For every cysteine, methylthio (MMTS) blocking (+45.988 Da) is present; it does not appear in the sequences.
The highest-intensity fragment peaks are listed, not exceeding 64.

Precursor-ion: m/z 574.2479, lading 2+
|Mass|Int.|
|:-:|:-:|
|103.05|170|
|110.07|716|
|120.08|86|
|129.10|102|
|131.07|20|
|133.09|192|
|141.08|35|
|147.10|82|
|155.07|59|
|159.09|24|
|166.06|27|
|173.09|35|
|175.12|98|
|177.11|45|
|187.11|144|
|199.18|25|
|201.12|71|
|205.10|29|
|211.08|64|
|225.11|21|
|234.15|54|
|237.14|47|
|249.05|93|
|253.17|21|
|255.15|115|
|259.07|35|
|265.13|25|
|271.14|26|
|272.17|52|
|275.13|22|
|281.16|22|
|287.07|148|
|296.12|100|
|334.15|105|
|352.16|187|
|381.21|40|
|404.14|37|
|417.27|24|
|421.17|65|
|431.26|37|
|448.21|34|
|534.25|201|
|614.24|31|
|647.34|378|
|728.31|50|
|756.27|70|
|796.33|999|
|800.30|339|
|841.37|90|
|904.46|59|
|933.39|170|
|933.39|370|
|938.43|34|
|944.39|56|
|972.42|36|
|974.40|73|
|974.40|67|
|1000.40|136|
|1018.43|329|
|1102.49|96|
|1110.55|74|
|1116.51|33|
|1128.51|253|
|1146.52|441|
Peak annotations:
ion	m/z
y1	175.12
y2	272.17
y3	421.17
y4	534.25
y5	647.34
y6	796.33
y7	933.39
b3	352.16
b5	614.24
y2-NH3	255.15
y3-NH3	404.14
b3-H2O	334.15
a2	187.11
int. VH	237.14
immonium H	110.07
Hits: {"DVHCILCPR": 0.99}
Elemental formula: C46H78N14O12S4; Mass error: +0.5 ppm; Bond coverage: 7 of 8; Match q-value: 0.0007; Measured neutral mass: 1146.481 Da; Cleavage: one end was not made by the enzyme; Order taken from the database: D1-V2

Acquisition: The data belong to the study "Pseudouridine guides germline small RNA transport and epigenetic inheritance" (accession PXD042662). The sample was obtained from Arabidopsis thaliana. Proteolytic enzyme: trypsin. Run on Orbitrap Exploris 480.